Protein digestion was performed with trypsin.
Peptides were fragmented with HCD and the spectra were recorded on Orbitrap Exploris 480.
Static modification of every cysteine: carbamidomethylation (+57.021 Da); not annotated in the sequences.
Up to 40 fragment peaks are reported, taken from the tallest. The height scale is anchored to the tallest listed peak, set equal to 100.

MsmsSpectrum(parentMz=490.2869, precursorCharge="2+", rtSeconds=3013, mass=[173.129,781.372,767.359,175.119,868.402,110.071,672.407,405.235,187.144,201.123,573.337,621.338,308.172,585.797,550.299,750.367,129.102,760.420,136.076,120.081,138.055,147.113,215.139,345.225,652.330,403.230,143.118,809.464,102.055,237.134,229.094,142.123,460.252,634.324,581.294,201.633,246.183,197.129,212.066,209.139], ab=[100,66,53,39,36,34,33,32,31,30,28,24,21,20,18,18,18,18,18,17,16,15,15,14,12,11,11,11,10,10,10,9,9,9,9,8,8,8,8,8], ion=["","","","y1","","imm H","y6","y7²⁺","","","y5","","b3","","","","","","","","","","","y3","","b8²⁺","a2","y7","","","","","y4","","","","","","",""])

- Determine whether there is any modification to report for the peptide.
  Nope.

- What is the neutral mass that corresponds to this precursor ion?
  978.559 Da, obtained as 2 × (m/z − 1.00728).

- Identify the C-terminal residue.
  Arginine (R)

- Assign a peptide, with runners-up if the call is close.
  AVHVIDGIR (0.99)
Apparently also in the isolation window: LTDATFADK, 2+, precursor 491.25. Ions: 147.113 [y1], 215.139 [b2], 581.294 [y5], 652.330 [y6], 767.359 [y7], 868.402 [y8]